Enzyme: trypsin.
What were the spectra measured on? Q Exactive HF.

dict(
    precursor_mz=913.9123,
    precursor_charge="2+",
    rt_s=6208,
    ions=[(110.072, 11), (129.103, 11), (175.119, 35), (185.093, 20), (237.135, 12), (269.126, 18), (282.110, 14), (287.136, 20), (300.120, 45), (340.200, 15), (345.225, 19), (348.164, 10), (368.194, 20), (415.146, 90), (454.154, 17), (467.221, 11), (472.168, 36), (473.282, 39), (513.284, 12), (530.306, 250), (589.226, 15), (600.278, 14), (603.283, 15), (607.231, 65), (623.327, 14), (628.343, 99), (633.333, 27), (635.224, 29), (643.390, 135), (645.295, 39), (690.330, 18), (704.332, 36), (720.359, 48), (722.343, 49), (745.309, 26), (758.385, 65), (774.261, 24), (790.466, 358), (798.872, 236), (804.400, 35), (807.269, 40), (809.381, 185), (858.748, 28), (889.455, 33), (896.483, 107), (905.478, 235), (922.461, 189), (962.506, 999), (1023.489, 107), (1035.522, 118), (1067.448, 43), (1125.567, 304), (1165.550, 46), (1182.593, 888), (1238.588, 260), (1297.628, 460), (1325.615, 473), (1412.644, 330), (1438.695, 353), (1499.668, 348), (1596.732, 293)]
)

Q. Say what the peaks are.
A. 175.12 = y1 +R, 345.23 = y3 +AV, 473.28 = y5 +GA, 530.31 = y6 +G, 643.39 = y7 +I, 790.47 = y8 +F, 905.48 = y9 +D, 962.51 = y10 +G, 1125.57 = y11 +Y, 1182.59 = y12 +G, 1297.63 = y13 +D, 1412.64 = y14 +D, 1499.67 = y15 +S, 1596.73 = y16 +P, 798.87 = y16++, 513.28 = y6-NH3, 185.09 = int(PS), 282.11 = int(PSD-H2O), 300.12 = int(PSD), 415.15 = int(PSDD), 472.17 = int(PSDDG)

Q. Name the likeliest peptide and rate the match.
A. ETPSDDGYGDFIGGAAVR
Estimated confidence: secure

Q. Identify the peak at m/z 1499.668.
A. m/z 1499.668 is identified as y15, representing the last 15 residues (SDDGYGDFIGGAAVR), charge 1+.

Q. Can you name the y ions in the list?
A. y1, y3, y5, y6, y7, y8, y9, y10, y11, y12, y13, y14, y15 and y16.

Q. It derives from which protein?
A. glutaminase (BN1205_088480, B9QPK8, Toxoplasma gondii), residues 114 to 131.

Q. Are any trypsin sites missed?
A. The peptide contains none.